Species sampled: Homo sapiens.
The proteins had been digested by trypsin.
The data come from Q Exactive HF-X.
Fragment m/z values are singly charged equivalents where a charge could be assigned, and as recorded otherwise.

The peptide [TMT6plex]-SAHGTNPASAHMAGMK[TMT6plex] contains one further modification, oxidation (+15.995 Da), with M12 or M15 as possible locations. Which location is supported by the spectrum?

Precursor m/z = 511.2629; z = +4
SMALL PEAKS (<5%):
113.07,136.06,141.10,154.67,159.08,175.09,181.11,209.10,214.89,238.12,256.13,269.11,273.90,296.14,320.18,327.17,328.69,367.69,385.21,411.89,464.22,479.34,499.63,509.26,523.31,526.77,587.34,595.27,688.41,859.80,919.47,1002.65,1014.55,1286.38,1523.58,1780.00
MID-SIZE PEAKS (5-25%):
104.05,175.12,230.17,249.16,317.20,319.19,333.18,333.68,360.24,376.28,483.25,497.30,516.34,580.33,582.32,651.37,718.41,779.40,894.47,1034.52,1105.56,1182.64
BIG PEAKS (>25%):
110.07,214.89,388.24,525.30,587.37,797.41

The site that agrees with y2+ at 523.31, y3+ at 580.33 and y4+ at 651.37 is M15 and not M12. The site of modification is M15; the peptide is [TMT6plex]-SAHGTNPASAHMAGM[Oxidation]K[TMT6plex].

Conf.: 99%
Ion assignments: Imm-H at 110.07; b3+ at 525.30; b2+ at 388.24; y4-CH4SO+ at 587.37; b6+ at 797.41; y3-CH4SO+ at 516.34; intact tag at 230.17; y1+ at 376.28; b9-H2O+ at 1034.52; b4+ at 582.32; y5-CH4SO+ at 718.41; y4+ at 651.37; b8++ at 483.25; y3+ at 580.33; b7+ at 894.47; b6-H2O+ at 779.40; a3+ at 497.30; b10-H2O+ at 1105.56; a2+ at 360.24; Imm-M at 104.05; b5-H2O++ at 333.18; b1+ at 317.20; int. PAS at 256.13; int. AH at 209.10; y6+ at 919.47; int. HM at 269.11; int. AH-CO at 181.11; int. HGT at 296.14; y2+ at 523.31; int. PAS-H2O at 238.12; int. PASAHM at 595.27; b9++ at 526.77; int. PASA at 327.17; int. GT at 159.08; int. PASAH at 464.22